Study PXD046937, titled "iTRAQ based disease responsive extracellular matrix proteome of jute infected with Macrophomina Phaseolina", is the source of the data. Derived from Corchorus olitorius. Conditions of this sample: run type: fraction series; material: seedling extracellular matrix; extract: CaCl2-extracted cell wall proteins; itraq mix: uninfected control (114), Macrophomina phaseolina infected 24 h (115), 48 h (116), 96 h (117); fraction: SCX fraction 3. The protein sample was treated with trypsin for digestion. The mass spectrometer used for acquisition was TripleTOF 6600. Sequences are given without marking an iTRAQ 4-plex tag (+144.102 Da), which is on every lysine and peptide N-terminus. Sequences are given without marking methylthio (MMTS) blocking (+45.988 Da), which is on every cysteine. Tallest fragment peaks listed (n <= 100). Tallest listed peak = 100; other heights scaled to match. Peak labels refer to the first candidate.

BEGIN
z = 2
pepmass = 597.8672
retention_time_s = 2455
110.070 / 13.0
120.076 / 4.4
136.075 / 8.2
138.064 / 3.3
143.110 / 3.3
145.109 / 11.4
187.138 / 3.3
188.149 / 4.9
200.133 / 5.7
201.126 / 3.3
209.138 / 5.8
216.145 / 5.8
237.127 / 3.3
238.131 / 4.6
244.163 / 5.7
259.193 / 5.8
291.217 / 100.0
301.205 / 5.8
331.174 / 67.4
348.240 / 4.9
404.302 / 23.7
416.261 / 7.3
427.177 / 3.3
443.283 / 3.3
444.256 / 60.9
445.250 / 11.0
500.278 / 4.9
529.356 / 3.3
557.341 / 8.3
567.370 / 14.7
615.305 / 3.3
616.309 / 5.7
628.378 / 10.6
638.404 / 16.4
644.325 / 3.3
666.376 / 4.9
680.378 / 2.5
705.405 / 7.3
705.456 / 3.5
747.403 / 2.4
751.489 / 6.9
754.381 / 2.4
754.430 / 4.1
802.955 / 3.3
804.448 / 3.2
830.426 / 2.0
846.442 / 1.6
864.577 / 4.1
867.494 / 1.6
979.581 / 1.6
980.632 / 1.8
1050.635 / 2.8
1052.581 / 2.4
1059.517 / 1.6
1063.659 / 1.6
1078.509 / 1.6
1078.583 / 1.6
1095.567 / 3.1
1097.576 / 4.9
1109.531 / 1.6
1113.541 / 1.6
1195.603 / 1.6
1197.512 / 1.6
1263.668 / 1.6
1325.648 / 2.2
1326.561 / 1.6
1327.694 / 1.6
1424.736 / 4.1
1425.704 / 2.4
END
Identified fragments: 291.217 (y1 +K); 404.302 (y2 +L); 567.370 (y3 +Y); 638.404 (y4 +A); 751.489 (y5 +I); 864.577 (y6 +L); 979.581 (y7 +D); 216.145 (b1 +A); 331.174 (b2 +D); 444.256 (b3 +L); 557.341 (b4 +I); 628.378 (b5 +A); 188.149 (a1); 416.261 (a3); 136.075 (imm Y); 145.109 (intact tag)
Peptide: ADLIAYLK - secure
Molecular formula: C51[13C]6H95N11[15N]2O14; Precursor mass error: -5.4 ppm; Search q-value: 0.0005; Order not shown by the fragments: none